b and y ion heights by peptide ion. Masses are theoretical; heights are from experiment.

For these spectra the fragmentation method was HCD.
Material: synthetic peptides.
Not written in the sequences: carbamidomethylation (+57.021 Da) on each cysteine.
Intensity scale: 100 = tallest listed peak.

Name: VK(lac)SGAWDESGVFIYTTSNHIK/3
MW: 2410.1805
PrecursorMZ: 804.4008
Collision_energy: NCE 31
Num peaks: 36
147.113 13 y1
258.145 3 b5²⁺
260.197 11 y2
300.192 49 b2
387.224 10 b3
397.256 31 y3
444.245 1 b4
482.248 14 y8²⁺
511.299 7 y4
515.282 18 b5
516.735 2 b9²⁺
545.246 7 b10²⁺
594.780 7 b11²⁺
598.331 15 y5
661.859 5 y11²⁺
690.370 1 y12²⁺
699.378 28 y6
701.362 17 b6
800.426 37 y7
816.389 7 b7
945.431 13 b8
963.489 100 y8
1032.463 1 b9
1076.573 20 y9
1089.485 12 b10
1133.045 3 b20²⁺
1188.553 13 b11
1223.642 47 y10
1322.710 4 y11
1335.622 5 b12
1379.732 13 y12
1466.764 12 y13
1595.806 3 y14
1710.833 1 y15
1712.817 1 b15
1896.913 1 y16

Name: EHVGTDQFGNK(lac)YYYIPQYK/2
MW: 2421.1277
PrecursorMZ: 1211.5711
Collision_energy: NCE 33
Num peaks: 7
147.113 15 y1
267.109 37 b2
310.176 29 y2
366.177 11 b3
438.235 11 y3
535.287 100 y4
1448.644 10 b12

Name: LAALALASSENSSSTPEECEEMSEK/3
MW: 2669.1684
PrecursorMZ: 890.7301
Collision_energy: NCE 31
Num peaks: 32
147.113 19 y1
185.128 55 b2
256.166 91 b3
276.155 15 y2
363.187 30 y3
369.250 31 b4
440.287 36 b5
494.228 15 y4
553.371 20 b6
623.271 12 y5
624.408 21 b7
634.245 67 y10²⁺
684.768 10 y11²⁺
711.440 4 b8
752.313 10 y6
798.472 1 b9
815.316 3 y14²⁺
872.338 1 y15²⁺
912.344 8 y7
980.375 1 y17²⁺
1041.386 21 y8
1041.557 4 b11
1128.589 3 b12
1170.429 14 y9
1215.622 1 b13
1267.482 100 y10
1368.529 10 y11
1455.561 5 y12
1542.593 3 y13
1629.625 2 y14
1743.668 1 y15
1758.839 1 b18

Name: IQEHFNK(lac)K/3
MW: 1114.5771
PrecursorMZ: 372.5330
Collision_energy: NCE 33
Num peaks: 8
147.113 53 y1
242.150 5 b2
347.229 100 y2
373.203 77 y5²⁺
461.272 59 y3
608.340 93 y4
745.399 26 y5
874.442 4 y6

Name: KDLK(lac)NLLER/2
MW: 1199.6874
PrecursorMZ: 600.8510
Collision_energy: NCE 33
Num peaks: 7
175.119 19 y1
244.129 28 b2
357.213 2 b3
417.246 10 y3
530.330 8 y4
644.373 38 y5
957.573 100 y7

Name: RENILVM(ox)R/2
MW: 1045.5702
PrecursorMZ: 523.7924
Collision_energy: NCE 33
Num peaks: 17
175.119 100 y1
286.151 8 b2
313.685 5 b5²⁺
322.154 1 y2
363.219 2 b6²⁺
400.194 7 b3
421.223 3 y3
436.737 15 b7²⁺
445.742 2 y7²⁺
513.278 24 b4
534.307 4 y4
626.362 42 b5
647.391 3 y5
725.430 58 b6
761.434 5 y6
872.466 16 b7
890.476 13 y7